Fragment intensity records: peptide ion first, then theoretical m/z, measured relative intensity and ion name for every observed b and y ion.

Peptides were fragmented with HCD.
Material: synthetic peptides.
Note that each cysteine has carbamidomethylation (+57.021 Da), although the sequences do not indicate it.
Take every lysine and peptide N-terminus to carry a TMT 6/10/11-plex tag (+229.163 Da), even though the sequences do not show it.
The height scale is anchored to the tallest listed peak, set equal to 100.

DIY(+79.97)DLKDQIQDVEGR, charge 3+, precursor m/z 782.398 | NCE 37
175.119 40.99 y1 | 232.140 81.01 y2 | 345.197 50.00 b1 | 361.183 12.00 y3 | 458.281 23.00 b2 | 460.251 98.00 y4 | 575.278 11.00 y5 | 643.844 31.01 b6^2 | 701.357 68.99 b7^2 | 703.337 16.00 y6
708.886 14.00 y10^2 | 765.428 100.00 y11^2 | 816.338 56.01 b4 | 821.928 15.00 b9^2 | 822.941 11.00 y12^2 | 885.958 13.00 b10^2 | 943.471 58.98 b11^2 | 944.480 60.99 y8 | 993.005 7.00 b12^2 | 1000.998 17.00 y14^2
1057.527 13.00 b13^2 | 1059.506 35.01 y9 | 1086.037 22.00 b14^2

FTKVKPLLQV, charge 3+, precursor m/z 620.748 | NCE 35
118.086 5.88 y1 | 246.145 26.47 y2 | 359.229 5.88 y3 | 377.239 23.53 b1 | 418.276 17.64 b3^2 | 467.810 14.70 b4^2 | 478.286 8.82 b2 | 569.366 47.06 y5 | 646.439 100.00 b5^2 | 691.979 8.82 y8^2
694.965 5.88 b6^2 | 742.502 26.47 y9^2 | 751.507 67.62 b7^2 | 808.049 61.74 b8^2 | 872.079 14.70 b9^2 | 926.624 14.70 y6 | 934.613 8.82 b4 | 1025.692 5.88 y7